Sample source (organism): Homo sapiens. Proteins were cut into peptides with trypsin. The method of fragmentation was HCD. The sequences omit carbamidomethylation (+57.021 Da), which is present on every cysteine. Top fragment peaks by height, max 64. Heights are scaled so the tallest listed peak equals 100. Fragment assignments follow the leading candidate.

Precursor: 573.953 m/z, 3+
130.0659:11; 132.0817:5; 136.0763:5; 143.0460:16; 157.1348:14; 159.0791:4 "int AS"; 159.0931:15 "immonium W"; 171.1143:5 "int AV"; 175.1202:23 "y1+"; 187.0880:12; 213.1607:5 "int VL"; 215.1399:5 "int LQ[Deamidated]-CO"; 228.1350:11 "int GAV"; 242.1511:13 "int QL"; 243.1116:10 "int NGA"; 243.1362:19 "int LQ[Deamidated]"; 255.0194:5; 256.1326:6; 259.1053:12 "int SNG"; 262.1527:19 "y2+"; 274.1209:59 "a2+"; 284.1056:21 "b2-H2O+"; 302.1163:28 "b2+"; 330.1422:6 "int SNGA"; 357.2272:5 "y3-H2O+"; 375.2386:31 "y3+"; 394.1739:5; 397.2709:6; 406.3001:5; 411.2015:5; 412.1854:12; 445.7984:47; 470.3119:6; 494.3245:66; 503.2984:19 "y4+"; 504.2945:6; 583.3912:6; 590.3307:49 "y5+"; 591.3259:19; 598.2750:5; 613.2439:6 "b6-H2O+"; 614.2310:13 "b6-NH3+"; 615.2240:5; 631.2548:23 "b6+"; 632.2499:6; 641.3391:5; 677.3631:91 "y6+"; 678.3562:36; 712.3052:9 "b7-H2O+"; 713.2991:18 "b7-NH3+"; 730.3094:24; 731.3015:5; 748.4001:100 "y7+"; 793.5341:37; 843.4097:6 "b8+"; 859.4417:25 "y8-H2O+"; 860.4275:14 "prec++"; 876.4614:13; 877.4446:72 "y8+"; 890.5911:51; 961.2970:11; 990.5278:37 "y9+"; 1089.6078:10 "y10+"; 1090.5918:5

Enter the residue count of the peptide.
The peptide has 16 residues.

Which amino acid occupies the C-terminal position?
That is arginine (R).

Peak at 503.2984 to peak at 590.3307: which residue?
Here the gap is 87.0323, a match for serine (S) with its residue mass of 87.0320.

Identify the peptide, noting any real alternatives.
{"DWSNGAVLQ[Deamidated]ASSQLSR": 0.99}